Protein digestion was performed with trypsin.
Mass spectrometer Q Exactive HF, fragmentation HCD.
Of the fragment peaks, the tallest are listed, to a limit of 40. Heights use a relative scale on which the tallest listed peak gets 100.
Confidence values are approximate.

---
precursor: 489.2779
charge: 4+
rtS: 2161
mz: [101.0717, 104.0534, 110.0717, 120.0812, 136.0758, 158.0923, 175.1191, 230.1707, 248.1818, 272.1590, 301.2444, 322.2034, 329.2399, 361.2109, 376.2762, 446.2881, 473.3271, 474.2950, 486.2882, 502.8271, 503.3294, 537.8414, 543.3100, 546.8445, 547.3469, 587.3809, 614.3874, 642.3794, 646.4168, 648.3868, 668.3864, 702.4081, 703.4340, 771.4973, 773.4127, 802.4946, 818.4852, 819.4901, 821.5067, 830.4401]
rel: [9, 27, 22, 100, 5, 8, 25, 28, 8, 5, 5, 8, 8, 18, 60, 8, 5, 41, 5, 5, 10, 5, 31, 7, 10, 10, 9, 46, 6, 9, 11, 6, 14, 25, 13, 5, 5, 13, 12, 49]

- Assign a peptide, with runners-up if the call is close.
  * [TMT6plex]-MLLDSEQHPGQLK[TMT6plex] [very strong, 99%]

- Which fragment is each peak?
  immonium Q = 101.0717; immonium M = 104.0534; immonium H = 110.0717; intact tag = 230.1707; b1 = 361.2109; y1 = 376.2762; b2 = 474.2950; b3 = 587.3809; b4 = 702.4081; y5 = 771.4973

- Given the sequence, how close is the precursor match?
  By calculation the m/z is 489.2763, which means an error of +3.4 ppm.